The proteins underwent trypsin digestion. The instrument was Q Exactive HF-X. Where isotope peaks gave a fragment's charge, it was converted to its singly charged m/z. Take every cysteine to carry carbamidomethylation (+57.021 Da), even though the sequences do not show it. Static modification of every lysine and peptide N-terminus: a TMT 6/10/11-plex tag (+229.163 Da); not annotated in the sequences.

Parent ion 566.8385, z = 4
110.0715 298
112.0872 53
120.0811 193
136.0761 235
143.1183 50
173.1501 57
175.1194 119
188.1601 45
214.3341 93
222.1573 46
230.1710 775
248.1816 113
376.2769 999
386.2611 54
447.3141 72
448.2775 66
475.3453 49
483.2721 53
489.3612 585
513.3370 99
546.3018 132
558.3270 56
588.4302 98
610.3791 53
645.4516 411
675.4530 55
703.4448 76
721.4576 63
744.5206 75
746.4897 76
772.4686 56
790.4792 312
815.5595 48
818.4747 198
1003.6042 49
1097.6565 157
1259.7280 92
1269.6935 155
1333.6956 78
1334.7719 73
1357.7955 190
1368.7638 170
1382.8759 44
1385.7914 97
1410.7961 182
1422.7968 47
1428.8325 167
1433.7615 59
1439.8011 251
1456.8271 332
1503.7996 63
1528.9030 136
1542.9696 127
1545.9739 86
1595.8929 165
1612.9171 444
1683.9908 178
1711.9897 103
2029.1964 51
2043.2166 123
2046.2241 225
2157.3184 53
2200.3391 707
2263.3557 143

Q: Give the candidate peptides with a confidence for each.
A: FAVRDM[Oxidation]RQTVAVGVIK (secure, 99%)

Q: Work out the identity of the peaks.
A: 112.0872 immonium R-NH3, 120.0811 immonium F, 230.1710 intact tag, 376.2769 y1, 448.2775 b2, 489.3612 y2, 588.4302 y3, 645.4516 y4, 675.4530 a4, 703.4448 b4, 744.5206 y5, 790.4792 a5, 815.5595 y6, 818.4747 b5, 1333.6956 b9-NH3, 1382.8759 y11-CH4SO, 1385.7914 b10-CH4SO, 1456.8271 b11-CH4SO, 1503.7996 b11-NH3, 1612.9171 b13-CH4SO, 1711.9897 b14-CH4SO

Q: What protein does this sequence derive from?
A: Elongation factor 1-alpha 1 (EEF1A1, P68104), residues 424 to 439 (not unique: other genes encoding it, 2).

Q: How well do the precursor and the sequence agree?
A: The error is +0.4 ppm relative to the theoretical m/z of 566.8383.

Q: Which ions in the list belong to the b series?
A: b2, b4 and b5.